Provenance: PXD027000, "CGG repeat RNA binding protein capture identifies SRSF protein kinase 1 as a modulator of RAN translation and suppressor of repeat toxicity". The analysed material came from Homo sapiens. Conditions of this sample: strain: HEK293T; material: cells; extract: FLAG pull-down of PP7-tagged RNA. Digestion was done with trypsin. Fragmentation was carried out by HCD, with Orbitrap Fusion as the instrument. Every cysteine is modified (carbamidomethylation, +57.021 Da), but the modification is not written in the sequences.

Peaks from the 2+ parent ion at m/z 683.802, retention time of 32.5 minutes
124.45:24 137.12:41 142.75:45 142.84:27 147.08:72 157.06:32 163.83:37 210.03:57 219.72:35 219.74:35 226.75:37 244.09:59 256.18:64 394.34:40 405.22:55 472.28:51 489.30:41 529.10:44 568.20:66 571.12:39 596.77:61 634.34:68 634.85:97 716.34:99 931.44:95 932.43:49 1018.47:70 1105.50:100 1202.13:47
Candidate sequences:
* SSSSSSQSSHSYK(+8) (99%)
Modified residues: a heavy SILAC label on K13 | Molecular formula: C47[13C]6H83N15[15N]2O25 | Calculated mass: 1365.5888 Da | Species: Homo sapiens | Measured neutral mass: 1365.589 Da | Residues the ladder does not order: S6-Q7, S8-H10, S11-K13
Fragment ions: y(3)+ 405.22; y(6)+ 716.34; y(8)+ 931.44; y(9)+ 1018.47; y(10)+ 1105.50; y(11)++ 596.77; y(1)-H2O+ 137.12; b(2)-H2O+ 157.06; b(3)-H2O+ 244.09; a(2)+ 147.08